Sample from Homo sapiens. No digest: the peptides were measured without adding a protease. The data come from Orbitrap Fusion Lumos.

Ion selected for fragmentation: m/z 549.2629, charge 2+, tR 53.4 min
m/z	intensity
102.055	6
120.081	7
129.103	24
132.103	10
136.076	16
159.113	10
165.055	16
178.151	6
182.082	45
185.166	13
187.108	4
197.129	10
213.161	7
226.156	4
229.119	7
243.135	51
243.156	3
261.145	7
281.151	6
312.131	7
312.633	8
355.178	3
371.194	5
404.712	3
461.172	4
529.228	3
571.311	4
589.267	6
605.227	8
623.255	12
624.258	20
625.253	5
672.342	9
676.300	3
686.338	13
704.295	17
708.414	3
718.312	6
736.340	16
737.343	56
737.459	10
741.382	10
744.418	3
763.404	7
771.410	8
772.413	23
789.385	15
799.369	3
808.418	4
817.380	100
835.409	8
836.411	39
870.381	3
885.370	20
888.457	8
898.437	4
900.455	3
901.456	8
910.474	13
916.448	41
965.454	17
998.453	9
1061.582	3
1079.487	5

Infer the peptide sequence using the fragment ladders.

The precursor ion (m/z 549.2629, charge 2+) has a neutral mass of 1096.511 Da.

The y-ion series, read from the C-terminus, with a start of 19.018 (water plus a proton):
y1 182.082: +163.064 = Y
y2 281.151: +99.069 = V
y? 885.370: +604.219 = an unread stretch
y? 998.453: +113.083 = L/I
Intact peptide (MH+) less the final y ion: 99.07 = V

Here is the b series, read from the N-terminus and starting from a proton (1.007):
b2 213.161: +212.154 = possibly L/I + V (order not shown)
b? 571.311: +358.150 = an unread stretch
b? 686.338: +115.027 = D
b? 817.380: +131.042 = M
b? 916.448: +99.068 = V
From the last b ion up to MH+ less water: 163.06 = Y

Result: VL[358.150]DMVY, incomplete where a mass is shown. Mass does not tell L from I, so L stands for either.

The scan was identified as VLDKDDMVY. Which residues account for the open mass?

Gap 358.150 -> DKD (358.149)
The peptide's calculated mass is 1096.511 Da.

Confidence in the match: 99%
Fragment ions:
* 136.076 = imm Y
* 182.082 = y1
* 185.166 = a2
* 213.161 = b2
* 281.151 = y2
* 461.172 = internal DDMV
* 571.311 = b5
* 686.338 = b6
* 789.385 = a7
* 799.369 = b7-H2O
* 817.380 = b7
* 885.370 = y7
* 888.457 = a8
* 898.437 = b8-H2O
* 916.448 = b8
* 998.453 = y8